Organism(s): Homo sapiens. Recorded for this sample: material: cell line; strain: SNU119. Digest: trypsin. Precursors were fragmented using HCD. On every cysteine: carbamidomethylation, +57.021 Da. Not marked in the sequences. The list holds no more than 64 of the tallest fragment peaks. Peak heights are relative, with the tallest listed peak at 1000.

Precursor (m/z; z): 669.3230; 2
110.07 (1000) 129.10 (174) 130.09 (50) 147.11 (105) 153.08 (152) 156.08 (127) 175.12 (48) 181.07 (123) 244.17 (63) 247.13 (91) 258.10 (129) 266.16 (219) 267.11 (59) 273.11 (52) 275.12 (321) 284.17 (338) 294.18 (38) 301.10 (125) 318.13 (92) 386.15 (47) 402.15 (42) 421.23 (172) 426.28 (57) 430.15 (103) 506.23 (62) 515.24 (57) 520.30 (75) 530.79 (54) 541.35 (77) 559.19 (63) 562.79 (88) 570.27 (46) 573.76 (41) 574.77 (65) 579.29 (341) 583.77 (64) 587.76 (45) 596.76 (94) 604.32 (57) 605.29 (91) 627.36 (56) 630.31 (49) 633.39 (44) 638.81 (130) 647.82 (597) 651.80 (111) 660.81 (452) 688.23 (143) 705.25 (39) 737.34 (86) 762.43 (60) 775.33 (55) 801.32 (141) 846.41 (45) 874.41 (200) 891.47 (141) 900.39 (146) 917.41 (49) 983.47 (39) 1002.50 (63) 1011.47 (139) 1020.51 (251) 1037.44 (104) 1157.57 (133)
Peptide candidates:
1) [Carbamyl]-HHEEEIVHHK (high)
PTMs: carbamylation on the N-terminus | Theoretical neutral mass: 1336.6272 Da | Precursor error: +3.1 ppm | Matched intensity: 55% | Bonds covered: 9 of 9 | Taxon: Homo sapiens | Neutral mass: 1336.631 Da | Stretches of unproven order: none
Peak annotations:
110.07 (1000)[immonium H] 129.10 (174)[y1-H2O] 130.09 (50)[y1-NH3] 147.11 (105)[y1] 153.08 (152)[a1] 156.08 (127)[?] 175.12 (48)[?] 181.07 (123)[b1] 244.17 (63)[?] 247.13 (91)[HH-CO internal] 258.10 (129)[?] 266.16 (219)[y2-H2O] 267.11 (59)[HE internal] 273.11 (52)[?] 275.12 (321)[HH internal] 284.17 (338)[y2] 294.18 (38)[?] 301.10 (125)[?] 318.13 (92)[b2] 386.15 (47)[?] 402.15 (42)[?] 421.23 (172)[y3] 426.28 (57)[?] 430.15 (103)[?] 506.23 (62)[?] 515.24 (57)[?] 520.30 (75)[y4] 530.79 (54)[?] 541.35 (77)[?] 559.19 (63)[?] 562.79 (88)[?] 570.27 (46)[?] 573.76 (41)[?] 574.77 (65)[?] 579.29 (341)[y9++] 583.77 (64)[?] 587.76 (45)[?] 596.76 (94)[?] 604.32 (57)[?] 605.29 (91)[?] 627.36 (56)[?] 630.31 (49)[?] 633.39 (44)[y5] 638.81 (130)[?] 647.82 (597)[?] 651.80 (111)[?] 660.81 (452)[p-NH3++] 688.23 (143)[?] 705.25 (39)[b5] 737.34 (86)[?] 762.43 (60)[y6] 775.33 (55)[?] 801.32 (141)[?] 846.41 (45)[?] 874.41 (200)[?] 891.47 (141)[y7] 900.39 (146)[?] 917.41 (49)[b7] 983.47 (39)[?] 1002.50 (63)[y8-H2O] 1011.47 (139)[?] 1020.51 (251)[y8] 1037.44 (104)[?] 1157.57 (133)[y9]